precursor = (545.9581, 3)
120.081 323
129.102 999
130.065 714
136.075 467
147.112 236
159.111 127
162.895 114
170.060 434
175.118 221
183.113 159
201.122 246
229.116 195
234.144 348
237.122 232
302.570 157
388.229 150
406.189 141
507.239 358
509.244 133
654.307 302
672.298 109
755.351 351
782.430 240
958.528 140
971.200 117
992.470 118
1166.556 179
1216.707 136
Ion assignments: {"147.112": "y1", "234.144": "y2", "406.189": "y4", "507.239": "y5", "654.307": "y6", "755.351": "y7", "1166.556": "y11", "229.116": "b2", "782.430": "b7", "129.102": "y1-H2O", "201.122": "a2", "120.081": "Imm-F"}
Peptide candidates:
1) IDIKPTNVTFTGDSK, near certain
Modifications: none | Theoretical neutral mass: 1634.8516 Da | Precursor mass error: +0.6 ppm | Bonds covered: 9 of 14 | From protein: CS domain-containing protein (ASPBRDRAFT_231888, A0A1L9V0C6) | Location: 43-57 | Organism: Aspergillus brasiliensis | Neutral mass: 1634.852 Da | Stretches of unproven order: I1-D2, I3-K4, P5-N7, G12-D13

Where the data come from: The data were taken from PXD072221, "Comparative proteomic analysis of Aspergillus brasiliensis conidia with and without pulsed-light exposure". The sample material stems from Aspergillus brasiliensis CBS 101740. Conditions of this sample: strain: CBS 101740; material: conidia; treatment: pulsed light; dose: 1.24 J/cm2. Proteolytic enzyme: trypsin. Source instrument: Q Exactive HF.